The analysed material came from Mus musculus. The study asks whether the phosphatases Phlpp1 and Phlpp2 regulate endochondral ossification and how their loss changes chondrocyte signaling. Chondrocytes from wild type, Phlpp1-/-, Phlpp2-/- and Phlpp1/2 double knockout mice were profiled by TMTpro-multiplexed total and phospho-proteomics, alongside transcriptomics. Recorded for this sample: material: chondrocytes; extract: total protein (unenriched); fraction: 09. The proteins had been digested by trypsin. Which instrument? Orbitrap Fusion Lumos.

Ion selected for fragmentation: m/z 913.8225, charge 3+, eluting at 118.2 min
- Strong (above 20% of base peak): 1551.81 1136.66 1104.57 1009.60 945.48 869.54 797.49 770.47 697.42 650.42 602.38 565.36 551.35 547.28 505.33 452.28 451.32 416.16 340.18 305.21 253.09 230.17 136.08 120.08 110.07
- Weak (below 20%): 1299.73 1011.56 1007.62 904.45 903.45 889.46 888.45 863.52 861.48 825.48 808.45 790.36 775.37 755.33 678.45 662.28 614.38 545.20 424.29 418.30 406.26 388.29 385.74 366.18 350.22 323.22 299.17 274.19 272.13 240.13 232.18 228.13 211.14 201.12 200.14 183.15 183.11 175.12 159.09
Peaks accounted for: {"110.07": "H immonium", "120.08": "F immonium", "136.08": "Y immonium", "159.09": "W immonium", "183.15": "int. PI-CO", "211.14": "int. PI", "253.09": "int. HD", "305.21": "cleaved tag", "340.18": "int. PIE", "366.18": "int. HDI", "416.16": "int. YHD", "424.29": "a1", "451.32": "y1", "452.28": "b1", "545.20": "int. EYHD", "551.35": "b2", "614.38": "y2", "650.42": "b3", "697.42": "y3-CH4SO", "755.33": "int. PIEYHD", "797.49": "b4", "825.48": "y4-CH4SO", "1007.62": "b6", "1011.56": "y5-CH4SO", "1136.66": "b7", "1299.73": "b8", "1551.81": "b10"}
Putative peptide: (+304.21)-FVVFPIEYHDIWQM(+15.99)YK(+304.21)
Probability correct: 99%
Mods: a TMTpro tag on the N-terminus, oxidation on M14 and a TMTpro tag on K16; Chemical formula: C121[13C]14H193N23[15N]4O31S; Matched intensity: 56%; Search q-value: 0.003; Source protein: Ribonucleoside-diphosphate reductase subunit M2 (Rrm2, P11157); Residues: 81-96; Species: Mus musculus; Measured neutral mass: 2738.446 Da